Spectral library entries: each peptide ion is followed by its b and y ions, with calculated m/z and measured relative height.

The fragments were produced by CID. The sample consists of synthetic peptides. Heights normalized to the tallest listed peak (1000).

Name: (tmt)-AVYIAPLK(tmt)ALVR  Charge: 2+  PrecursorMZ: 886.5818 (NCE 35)
274.19[10] [y(2)],301.21[250] [b(1)],
400.28[400] [b(2)],458.31[80] [y(4)],
464.83[30] [y(6)^2+],513.36[90] [y(7)^2+],
548.87[100] [y(8)^2+],563.34[770] [b(3)],
605.42[50] [y(9)^2+],657.93[150] [b(8)^2+],
676.42[650] [b(4)],686.95[70] [y(10)^2+],
693.45[130] [b(9)^2+],736.48[300] [y(11)^2+],
747.46[620] [b(5)],749.99[170] [b(10)^2+],
799.53[270] [b(11)^2+],815.57[80] [y(5)],
844.51[90] [b(6)],957.60[50] [b(7)],
1025.70[890] [y(7)],1096.74[1000] [y(8)],
1209.82[500] [y(9)],1314.85[50] [b(8)],
1372.89[500] [y(10)],1385.89[30] [b(9)],
1471.96[250] [y(11)],1498.98[50] [b(10)],
1598.04[190] [b(11)]

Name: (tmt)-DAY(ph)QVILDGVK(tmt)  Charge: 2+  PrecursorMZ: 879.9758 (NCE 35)
345.20[100] [b(1)],376.28[250] [y(1)],
416.23[40] [b(2)],475.34[30] [y(2)],
532.37[1000] [y(3)],647.39[180] [y(4)],
659.26[70] [b(3)],707.88[20] [y(10)^2+],
760.48[280] [y(5)],787.32[140] [b(4)],
873.56[60] [y(6)],886.39[130] [b(5)],
972.63[80] [y(7)],999.47[310] [b(6)],
1100.69[40] [y(8)],1112.56[180] [b(7)],
1227.59[880] [b(8)],1284.61[40] [b(9)],
1343.72[20] [y(9)],1383.68[110] [b(10)],
1414.75[110] [y(10)]

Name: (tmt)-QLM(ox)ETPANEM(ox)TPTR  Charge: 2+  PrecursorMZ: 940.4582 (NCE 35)
358.23[500] [b(1)],471.31[500] [b(2)],
747.39[500] [b(4)],848.44[1000] [b(5)],
1032.48[1000] [y(9)],1133.53[500] [y(10)]

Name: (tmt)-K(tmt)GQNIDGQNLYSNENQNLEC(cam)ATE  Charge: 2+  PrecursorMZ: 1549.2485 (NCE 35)
587.43[70] [b(1)],644.45[20] [b(2)],
772.51[50] [b(3)],845.47[30] [b(11)^2+],
886.55[110] [b(4)],888.99[10] [b(12)^2+],
946.01[40] [b(13)^2+],964.40[10] [y(8)],
999.64[110] [b(5)],1010.53[40] [b(14)^2+],
1067.55[50] [b(15)^2+],1078.45[20] [y(9)],
1114.66[1000] [b(6)],1131.58[80] [b(16)^2+],
1171.68[60] [b(7)],1188.60[220] [b(17)^2+],
1245.14[160] [b(18)^2+],1299.74[90] [b(8)],
1309.66[270] [b(19)^2+],1321.53[10] [y(11)],
1389.68[150] [b(20)^2+],1408.56[50] [y(12)],
1413.79[100] [b(9)],1425.20[140] [b(21)^2+],
1475.72[110] [b(22)^2+],1526.87[90] [b(10)],
1689.93[170] [b(11)],1776.96[40] [b(12)],
1891.01[40] [b(13)],1983.83[100] [y(17)]

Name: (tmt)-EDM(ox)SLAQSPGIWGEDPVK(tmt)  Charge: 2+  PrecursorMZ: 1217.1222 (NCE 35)
376.28[125] [y(1)],474.24[125] [b(2)],
475.34[36] [y(2)],572.40[1000] [y(3)],
687.42[71] [y(4)],708.31[36] [b(4)],
821.39[71] [b(5)],873.49[143] [y(6)],
892.43[89] [b(6)],1020.49[179] [b(7)],
1059.57[196] [y(7)],1107.52[214] [b(8)],
1172.65[36] [y(8)],1229.67[36] [y(9)],
1261.59[18] [b(10)],1326.73[411] [y(10)],
1374.68[107] [b(11)],1413.76[196] [y(11)],
1541.82[36] [y(12)],1560.76[71] [b(12)],
1612.85[89] [y(13)],1725.94[18] [y(14)],
1746.82[36] [b(14)],1812.97[18] [y(15)],
1861.85[339] [b(15)],1960.00[36] [y(16)]

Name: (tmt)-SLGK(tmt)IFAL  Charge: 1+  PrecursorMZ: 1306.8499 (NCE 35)
430.29[20] [b(2)],487.31[20] [b(3)],
820.55[40] [y(5)],844.57[890] [b(4)],
877.57[150] [y(6)],957.65[800] [b(5)],
990.65[180] [y(7)],1104.72[980] [b(6)],
1175.76[1000] [b(7)]

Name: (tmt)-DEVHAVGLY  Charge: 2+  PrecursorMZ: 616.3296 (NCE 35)
182.08[10] [y(1)],295.17[20] [y(2)],
352.19[20] [y(3)],355.69[270] [b(4)^2+],
391.21[350] [b(5)^2+],440.74[280] [b(6)^2+],
444.23[60] [y(8)^2+],451.26[50] [y(4)],
469.25[1000] [b(7)^2+],474.24[40] [b(2)],
522.29[30] [y(5)],525.79[510] [b(8)^2+],
573.31[60] [b(3)],659.35[20] [y(6)],
710.37[100] [b(4)],781.40[140] [b(5)],
880.47[80] [b(6)],937.49[20] [b(7)]

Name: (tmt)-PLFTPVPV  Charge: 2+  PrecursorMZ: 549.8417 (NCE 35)
215.14[510] [y(2)],411.26[70] [y(4)],
512.31[40] [y(5)],587.38[40] [b(3)],
688.42[100] [b(4)],884.54[1000] [b(6)]

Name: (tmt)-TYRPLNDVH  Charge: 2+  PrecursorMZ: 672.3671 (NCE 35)
255.15[40] [y(2)],487.78[20] [b(6)^2+],
545.30[1000] [b(7)^2+],594.83[140] [b(8)^2+],
597.30[30] [y(5)],650.38[270] [b(3)],
694.35[30] [y(6)],860.52[10] [b(5)],
974.56[10] [b(6)],1013.52[20] [y(8)],
1089.59[160] [b(7)],1188.66[170] [b(8)]

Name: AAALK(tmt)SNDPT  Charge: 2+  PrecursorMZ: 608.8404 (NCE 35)
214.12[40] [b(3)],217.12[460] [y(2)],
327.20[40] [b(4)],332.15[100] [y(3)],
342.73[10] [b(5)^2+],386.25[20] [b(6)^2+],
443.27[30] [b(7)^2+],446.19[30] [y(4)],
500.78[350] [b(8)^2+],502.28[160] [y(7)^2+],
533.22[210] [y(5)],537.80[380] [y(8)^2+],
549.31[350] [b(9)^2+],573.32[20] [y(9)^2+],
684.46[520] [b(5)],771.49[120] [b(6)],
885.54[210] [b(7)],890.48[200] [y(6)],
1000.56[1000] [b(8)],1003.56[50] [y(7)],
1074.60[10] [y(8)]